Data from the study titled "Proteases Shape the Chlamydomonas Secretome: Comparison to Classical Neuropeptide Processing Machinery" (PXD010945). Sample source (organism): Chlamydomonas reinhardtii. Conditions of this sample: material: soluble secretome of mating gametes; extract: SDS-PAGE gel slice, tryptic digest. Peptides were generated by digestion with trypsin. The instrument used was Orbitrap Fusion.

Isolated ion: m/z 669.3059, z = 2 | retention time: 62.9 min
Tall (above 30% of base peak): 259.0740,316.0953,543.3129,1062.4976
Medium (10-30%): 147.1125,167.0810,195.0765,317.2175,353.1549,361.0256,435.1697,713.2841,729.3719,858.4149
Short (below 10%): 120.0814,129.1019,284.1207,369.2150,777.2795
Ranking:
  QM[+15.9949]GFEADPEGIK (almost certain)
PTMs: oxidation on M2; Elemental formula: C57H88N14O21S; Precursor error: +0.2 ppm; Intensity explained: 79%; Protein match: N-acetyltransferase domain-containing protein (CHLRE_17g739426v5, A0A2K3CRM3); Position in protein: 67-78; Stretches of unproven order: Q1-M2, G3-F4, A6-D7, P8-E9, G10-I11
What each peak is:
m/z 120.0814: immonium F
m/z 129.1019: y1-18
m/z 147.1125: y1
m/z 259.0740: b2-17
m/z 284.1207: int ADP
m/z 316.0953: b3-17
m/z 317.2175: y3
m/z 543.3129: y5
m/z 729.3719: y7
m/z 777.2795: b7-18
m/z 858.4149: y8
m/z 1062.4976: y10